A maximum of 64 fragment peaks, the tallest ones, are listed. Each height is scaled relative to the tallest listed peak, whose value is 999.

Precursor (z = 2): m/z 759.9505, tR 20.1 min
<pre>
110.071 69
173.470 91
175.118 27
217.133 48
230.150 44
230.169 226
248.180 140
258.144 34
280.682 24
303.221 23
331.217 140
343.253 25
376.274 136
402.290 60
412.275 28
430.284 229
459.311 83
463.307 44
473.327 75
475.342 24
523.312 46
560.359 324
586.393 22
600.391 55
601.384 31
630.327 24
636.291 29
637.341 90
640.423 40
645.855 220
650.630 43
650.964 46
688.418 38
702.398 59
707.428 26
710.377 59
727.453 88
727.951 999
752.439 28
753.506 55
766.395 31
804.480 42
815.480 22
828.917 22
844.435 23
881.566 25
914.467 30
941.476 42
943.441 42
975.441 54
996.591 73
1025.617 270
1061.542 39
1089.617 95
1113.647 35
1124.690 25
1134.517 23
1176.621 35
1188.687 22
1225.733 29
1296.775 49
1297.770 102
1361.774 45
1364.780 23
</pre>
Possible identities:
* [TMT6plex]-TVPLIQDM[Oxidation]K[TMT6plex], 0.99
Elemental formula: C62[13C]8H121N13[15N]2O19S
Error: -1.9 ppm
Matched intensity: 53%
Backbone bonds with an ion: 7 of 8
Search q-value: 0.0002
Protein match: NIPSNAP domain-containing protein (CTHT_0010700, G0S0N9)
Position in protein: 334-342
Order not shown by the fragments: P3-L4
Fragment annotation:
<pre>
110.071 69 (unassigned)
173.470 91 (unassigned)
175.118 27 (unassigned)
217.133 48 (unassigned)
230.150 44 (unassigned)
230.169 226 (cleaved tag)
248.180 140 (unassigned)
258.144 34 (unassigned)
280.682 24 (unassigned)
303.221 23 (a1)
331.217 140 (b1)
343.253 25 (unassigned)
376.274 136 (y1)
402.290 60 (a2)
412.275 28 (b2-H2O)
430.284 229 (b2)
459.311 83 (y2-CH4SO)
463.307 44 (unassigned)
473.327 75 (unassigned)
475.342 24 (unassigned)
523.312 46 (y2)
560.359 324 (unassigned)
586.393 22 (unassigned)
600.391 55 (unassigned)
601.384 31 (unassigned)
630.327 24 (unassigned)
636.291 29 (unassigned)
637.341 90 (unassigned)
640.423 40 (b4)
645.855 220 (unassigned)
650.630 43 (unassigned)
650.964 46 (unassigned)
688.418 38 (unassigned)
702.398 59 (y4-CH4SO)
707.428 26 (unassigned)
710.377 59 (unassigned)
727.453 88 (unassigned)
727.951 999 (precursor-CH4SO^2)
752.439 28 (unassigned)
753.506 55 (b5)
766.395 31 (y4)
804.480 42 (unassigned)
815.480 22 (y5-CH4SO)
828.917 22 (unassigned)
844.435 23 (unassigned)
881.566 25 (b6)
914.467 30 (unassigned)
941.476 42 (unassigned)
943.441 42 (unassigned)
975.441 54 (unassigned)
996.591 73 (b7)
1025.617 270 (y7-CH4SO)
1061.542 39 (unassigned)
1089.617 95 (y7)
1113.647 35 (unassigned)
1124.690 25 (y8-CH4SO)
1134.517 23 (unassigned)
1176.621 35 (unassigned)
1188.687 22 (y8)
1225.733 29 (unassigned)
1296.775 49 (unassigned)
1297.770 102 (unassigned)
1361.774 45 (unassigned)
1364.780 23 (unassigned)
</pre>

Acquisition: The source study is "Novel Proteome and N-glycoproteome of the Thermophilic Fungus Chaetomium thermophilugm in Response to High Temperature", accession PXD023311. The sample was taken from Thermochaetoides thermophila. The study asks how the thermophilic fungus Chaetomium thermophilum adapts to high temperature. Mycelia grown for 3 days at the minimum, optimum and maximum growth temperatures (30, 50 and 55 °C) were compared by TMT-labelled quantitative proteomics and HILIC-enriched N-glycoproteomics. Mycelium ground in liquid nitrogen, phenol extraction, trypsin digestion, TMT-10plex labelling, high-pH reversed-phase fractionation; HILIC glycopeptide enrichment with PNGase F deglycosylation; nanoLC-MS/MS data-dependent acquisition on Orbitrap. The sample: strain: CGMCC 3.17990; material: mycelium; medium: CCM medium; time: 3 days growth; temperature: 30, 50 and 55 °C mixed in one TMT set; fraction: 10. Proteolysis was carried out with trypsin. Tandem mass spectra were obtained on Q Exactive Plus by means of HCD fragmentation.